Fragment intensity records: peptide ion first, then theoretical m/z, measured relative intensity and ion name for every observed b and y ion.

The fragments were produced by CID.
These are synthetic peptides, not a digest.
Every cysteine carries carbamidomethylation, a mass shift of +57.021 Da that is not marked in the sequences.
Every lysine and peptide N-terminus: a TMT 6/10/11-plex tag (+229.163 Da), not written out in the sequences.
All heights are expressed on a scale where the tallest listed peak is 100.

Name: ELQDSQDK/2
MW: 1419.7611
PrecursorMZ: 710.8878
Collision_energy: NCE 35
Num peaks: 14
359.213 33 b1
376.276 100 y1
472.297 19 b2
491.303 14 y2
600.355 17 b3
619.361 6 y3
706.393 29 y4
715.382 21 b4
802.414 7 b5
821.420 15 y5
930.473 6 b6
949.479 8 y6
1045.500 85 b7
1062.563 23 y7

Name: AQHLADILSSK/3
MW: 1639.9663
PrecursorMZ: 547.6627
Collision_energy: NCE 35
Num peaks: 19
283.666 4 b3^2+
340.208 8 b4^2+
375.727 7 b5^2+
376.276 23 y1
429.266 2 b2
433.240 100 b6^2+
463.308 23 y2
489.782 96 b7^2+
550.340 2 y3
566.325 7 b3
589.840 24 b9^2+
633.356 4 b10^2+
663.424 28 y4
679.409 3 b4
776.508 4 y5
865.473 2 b6
891.535 4 y6
962.572 2 y7
978.557 1 b7

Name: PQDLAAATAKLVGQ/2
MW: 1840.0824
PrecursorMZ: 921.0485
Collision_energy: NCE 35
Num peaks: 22
455.282 6 b2
473.300 2 y7^2+
570.308 67 b3
683.393 18 b4
713.427 59 b10^2+
754.430 20 b5
769.969 78 b11^2+
773.508 9 y5
819.503 100 b12^2+
825.467 21 b6
844.545 9 y6
848.014 43 b13^2+
896.504 13 b7
945.593 11 y7
997.552 7 b8
1016.630 13 y8
1068.589 11 b9
1087.667 18 y9
1158.704 16 y10
1271.788 49 y11
1386.815 4 y12
1514.874 2 y13

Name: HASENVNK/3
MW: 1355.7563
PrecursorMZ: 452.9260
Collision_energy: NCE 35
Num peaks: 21
245.663 2 y2^2+
263.153 4 b3^2+
295.197 1 y3^2+
327.674 19 b4^2+
352.219 3 y4^2+
367.229 4 b1
376.276 90 y1
384.696 39 b5^2+
416.740 6 y5^2+
434.230 88 b6^2+
438.266 31 b2
460.256 2 y6^2+
490.319 100 y2
491.251 62 b7^2+
525.298 1 b3
589.387 26 y3
654.341 1 b4
703.430 9 y4
768.384 3 b5
832.473 5 y5
867.452 1 b6

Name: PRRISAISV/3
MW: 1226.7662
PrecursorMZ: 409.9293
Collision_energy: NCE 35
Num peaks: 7
205.118 8 y2
320.216 1 b3^2+
376.758 100 b4^2+
389.239 17 y4
455.793 5 b6^2+
512.335 27 b7^2+
555.851 36 b8^2+

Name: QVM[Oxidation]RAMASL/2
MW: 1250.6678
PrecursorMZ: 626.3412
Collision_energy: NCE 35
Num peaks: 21
219.134 11 y2
290.171 6 y3
358.229 35 b1
380.720 17 b4^2+
398.196 4 y7^2+
416.239 7 b5^2+
421.212 6 y4
447.730 2 y8^2+
457.297 22 b2
481.759 24 b6^2+
492.249 2 y5
517.278 52 b7^2+
560.794 100 b8^2+
604.333 35 b3
648.350 9 y6
760.434 4 b4
795.385 9 y7
831.471 13 b5
894.454 24 y8
962.511 6 b6
1033.548 22 b7

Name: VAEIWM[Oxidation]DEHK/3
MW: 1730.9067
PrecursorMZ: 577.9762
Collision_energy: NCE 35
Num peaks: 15
257.171 44 y2^2+
321.692 22 y3^2+
376.276 100 y1
379.206 22 y4^2+
452.723 22 y5^2+
513.335 89 y2
529.318 44 b3
545.763 22 y6^2+
602.305 11 y7^2+
642.402 100 b4
678.826 44 b9^2+
757.404 44 y4
828.482 44 b5
1090.544 22 b7
1219.587 11 b8